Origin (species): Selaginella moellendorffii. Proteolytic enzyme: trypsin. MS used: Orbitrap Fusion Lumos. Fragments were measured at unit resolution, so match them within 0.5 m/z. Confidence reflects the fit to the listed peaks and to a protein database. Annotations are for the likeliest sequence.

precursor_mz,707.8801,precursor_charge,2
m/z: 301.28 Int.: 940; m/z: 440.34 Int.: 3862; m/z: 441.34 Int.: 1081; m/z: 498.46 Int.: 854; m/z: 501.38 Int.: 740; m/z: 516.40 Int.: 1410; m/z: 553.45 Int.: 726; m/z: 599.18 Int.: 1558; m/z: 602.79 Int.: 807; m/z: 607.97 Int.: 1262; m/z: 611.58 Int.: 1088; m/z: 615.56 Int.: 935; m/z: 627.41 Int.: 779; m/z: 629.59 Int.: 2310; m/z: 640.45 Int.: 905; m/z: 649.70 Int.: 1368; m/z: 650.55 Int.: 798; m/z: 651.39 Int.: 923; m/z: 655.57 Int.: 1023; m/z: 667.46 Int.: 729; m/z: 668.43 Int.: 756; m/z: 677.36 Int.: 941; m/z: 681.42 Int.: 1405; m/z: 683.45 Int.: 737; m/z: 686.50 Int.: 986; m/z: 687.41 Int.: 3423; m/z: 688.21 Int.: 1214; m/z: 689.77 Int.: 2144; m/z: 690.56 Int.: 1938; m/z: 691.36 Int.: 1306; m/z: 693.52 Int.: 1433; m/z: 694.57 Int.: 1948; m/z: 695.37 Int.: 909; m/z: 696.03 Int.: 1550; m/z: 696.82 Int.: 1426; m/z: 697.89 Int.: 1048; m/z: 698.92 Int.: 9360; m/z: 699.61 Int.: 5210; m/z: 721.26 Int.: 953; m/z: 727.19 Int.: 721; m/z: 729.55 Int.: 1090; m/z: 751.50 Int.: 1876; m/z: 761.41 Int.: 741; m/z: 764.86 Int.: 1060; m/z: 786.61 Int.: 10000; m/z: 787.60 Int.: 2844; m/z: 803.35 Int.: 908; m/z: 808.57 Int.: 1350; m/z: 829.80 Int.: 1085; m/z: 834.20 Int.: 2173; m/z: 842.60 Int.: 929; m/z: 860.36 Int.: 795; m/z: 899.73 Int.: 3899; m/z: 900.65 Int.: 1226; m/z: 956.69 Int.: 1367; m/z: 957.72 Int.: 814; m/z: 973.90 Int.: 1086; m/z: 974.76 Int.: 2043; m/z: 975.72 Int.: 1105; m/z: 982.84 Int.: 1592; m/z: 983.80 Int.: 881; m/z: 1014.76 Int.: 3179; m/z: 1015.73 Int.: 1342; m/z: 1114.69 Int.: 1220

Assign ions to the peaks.
301.28 (y3 +GPK); 501.38 (y5 +SI); 615.56 (y6 +N); 729.55 (y7 +N); 786.61 (y8 +G); 899.73 (y9 +I); 1014.76 (y10 +D); 607.97 (y12(2+) +SL); 516.40 (b5); 629.59 (b6 +I); 686.50 (b7 +G); 1114.69 (b11); 498.46 (b5-18); 611.58 (b6-18); 668.43 (b7-18); 698.92 (p-18(2+)); 787.60 (y8 M+1); 900.65 (y9 M+1); 1015.73 (y10 M+1)

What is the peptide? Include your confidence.
LSSLDIGNNSIGPK
Confidence: almost certain, 99%
Could also be: none close